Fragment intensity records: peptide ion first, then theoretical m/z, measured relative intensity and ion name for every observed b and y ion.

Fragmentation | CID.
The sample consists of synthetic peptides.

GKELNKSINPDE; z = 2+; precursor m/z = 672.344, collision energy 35
263.087 6 y2
315.166 5 b3
360.140 56 y3
428.250 8 b4
474.183 20 y4
492.777 6 b9++
515.264 2 y9++
541.304 6 b10++
542.293 7 b5
579.786 2 y10++
587.267 2 y5
598.817 86 b11++
643.833 7 y11++
757.420 2 b7
802.394 11 y7
870.504 32 b8
916.437 16 y8
984.547 100 b9
1029.521 15 y9
1158.564 19 y10

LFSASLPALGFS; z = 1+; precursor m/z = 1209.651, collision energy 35
419.229 2 b4
591.314 100 y6
619.345 3 b6
704.398 7 y7
787.435 7 b8
791.430 6 y8
862.467 3 y9
900.519 16 b9
949.499 12 y10
957.540 13 b10
1096.567 2 y11
1104.609 37 b11

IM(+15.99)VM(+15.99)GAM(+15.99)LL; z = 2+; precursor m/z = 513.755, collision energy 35
245.186 27 y2
261.127 11 b2
360.195 20 b3
392.221 100 y3
507.231 16 b4
520.280 4 y5
635.289 67 b6
667.315 24 y6
766.384 2 y7
782.325 93 b7
895.409 38 b8
913.419 2 y8

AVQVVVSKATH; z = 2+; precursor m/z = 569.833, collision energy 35
171.113 6 b2
257.124 10 y2
299.171 52 b3
321.682 1 y6++
328.162 15 y3
371.216 3 y7++
398.240 59 b4
406.255 1 b8++
420.751 4 y8++
441.774 5 b9++
456.257 27 y4
484.780 85 y9++
492.298 7 b10++
497.308 48 b5
534.314 12 y10++
543.289 61 y5
596.377 19 b6
642.357 91 y6
683.409 10 b7
741.425 100 y7
811.504 7 b8
840.494 68 y8
882.541 13 b9
968.552 10 y9
983.588 52 b10

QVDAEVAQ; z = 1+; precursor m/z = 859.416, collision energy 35
317.182 4 y3
343.161 4 b3
414.198 5 b4
446.225 4 y4
517.262 3 y5
543.241 31 b5
632.289 7 y6
642.309 90 b6
713.346 100 b7
731.357 2 y7

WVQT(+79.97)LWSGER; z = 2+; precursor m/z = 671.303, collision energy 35
286.155 11 b2
304.162 4 y2
317.651 1 y5++
361.183 17 y3
374.193 3 y6++
414.214 11 b3
448.215 51 y4
464.700 2 y7++
528.729 14 y8++
578.263 12 y9++
595.228 10 b4
634.294 100 y5
708.312 13 b5
747.378 13 y6
894.391 11 b6
928.392 9 y7
981.423 4 b7
1038.444 6 b8
1056.451 6 y8
1155.519 2 y9
1167.487 2 b9

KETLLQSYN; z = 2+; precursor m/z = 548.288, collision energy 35
258.145 7 b2
296.124 13 y2
359.193 6 b3
383.156 41 y3
400.729 1 b7++
472.277 32 b4
482.261 7 b8++
511.215 73 y4
585.361 85 b5
624.299 32 y5
713.419 100 b6
737.383 7 y6
800.451 24 b7
838.430 6 y7
963.515 78 b8
967.473 4 y8

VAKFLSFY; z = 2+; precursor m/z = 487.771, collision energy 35
171.113 20 b2
182.081 55 y1
299.208 6 b3
329.150 42 y2
397.234 32 b7++
402.718 4 y6++
416.182 55 y3
438.237 1 y7++
446.276 8 b4
529.266 4 y4
559.360 74 b5
646.392 34 b6
676.334 19 y5
793.461 100 b7
804.429 91 y6
875.466 22 y7